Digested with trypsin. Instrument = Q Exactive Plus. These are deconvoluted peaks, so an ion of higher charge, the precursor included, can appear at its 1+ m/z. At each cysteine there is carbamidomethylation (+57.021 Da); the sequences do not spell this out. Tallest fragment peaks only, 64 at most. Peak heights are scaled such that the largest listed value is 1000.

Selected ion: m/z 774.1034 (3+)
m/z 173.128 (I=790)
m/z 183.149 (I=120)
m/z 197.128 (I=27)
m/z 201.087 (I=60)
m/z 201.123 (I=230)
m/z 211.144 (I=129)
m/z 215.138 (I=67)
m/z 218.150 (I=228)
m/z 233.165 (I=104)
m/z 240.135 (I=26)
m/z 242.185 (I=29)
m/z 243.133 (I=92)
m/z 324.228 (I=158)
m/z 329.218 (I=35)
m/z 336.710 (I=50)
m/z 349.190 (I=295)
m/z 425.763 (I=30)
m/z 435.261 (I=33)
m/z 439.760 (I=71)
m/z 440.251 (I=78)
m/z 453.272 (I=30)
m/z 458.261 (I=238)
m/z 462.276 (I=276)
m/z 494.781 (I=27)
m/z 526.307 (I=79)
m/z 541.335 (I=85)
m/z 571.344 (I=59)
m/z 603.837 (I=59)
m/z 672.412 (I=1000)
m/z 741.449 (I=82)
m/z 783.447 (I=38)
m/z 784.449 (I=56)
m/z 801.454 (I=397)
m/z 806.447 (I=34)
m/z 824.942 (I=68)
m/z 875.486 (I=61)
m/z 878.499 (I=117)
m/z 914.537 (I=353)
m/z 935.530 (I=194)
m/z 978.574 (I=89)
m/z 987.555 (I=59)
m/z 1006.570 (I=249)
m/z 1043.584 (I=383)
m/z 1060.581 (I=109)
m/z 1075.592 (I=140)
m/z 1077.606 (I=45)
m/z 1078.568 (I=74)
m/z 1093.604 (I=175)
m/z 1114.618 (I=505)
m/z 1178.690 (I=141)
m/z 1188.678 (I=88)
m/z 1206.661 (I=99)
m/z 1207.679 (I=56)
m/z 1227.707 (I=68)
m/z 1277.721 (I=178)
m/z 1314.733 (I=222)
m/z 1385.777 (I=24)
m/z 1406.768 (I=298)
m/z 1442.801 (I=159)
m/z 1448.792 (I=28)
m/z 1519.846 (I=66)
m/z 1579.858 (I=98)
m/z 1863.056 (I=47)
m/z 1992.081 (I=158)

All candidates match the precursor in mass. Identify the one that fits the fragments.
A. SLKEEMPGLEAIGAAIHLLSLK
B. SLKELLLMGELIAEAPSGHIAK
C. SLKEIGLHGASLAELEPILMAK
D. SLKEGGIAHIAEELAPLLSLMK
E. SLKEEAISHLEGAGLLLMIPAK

Select C (SLKEIGLHGASLAELEPILMAK).

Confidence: high
Peak identities: a2 = 173.128, internal PI-CO = 183.149, internal AE = 201.087, b2 = 201.123, internal PI = 211.144, internal EI-CO = 215.138, y2 = 218.150, internal LK = 242.185, internal EI = 243.133, internal PIL = 324.228, b3 = 329.218, y6 2+ = 336.710, y3 = 349.190, b8 2+ = 439.760, b4-H2O = 440.251, internal LEPI = 453.272, b4 = 458.261, y4 = 462.276, b10-H2O 2+ = 494.781, internal PILMA = 526.307, b5 = 571.344, b12 2+ = 603.837, y6 = 672.412, b7 = 741.449, y7-H2O = 783.447, y7 = 801.454, b16 2+ = 824.942, y17 2+ = 875.486, b8 = 878.499, y8 = 914.537, b9 = 935.530, a10 = 978.574, y19-H2O 2+ = 987.555, b10 = 1006.570, y9 = 1043.584, y20 2+ = 1060.581, b11-H2O = 1075.592, b11 = 1093.604, y10 = 1114.618, b12-H2O = 1188.678, y11 = 1227.707, b13 = 1277.721, y12 = 1314.733, y13 = 1385.777, b14 = 1406.768, y14 = 1442.801, b15 = 1519.846, y15 = 1579.858, y18 = 1863.056, y19 = 1992.081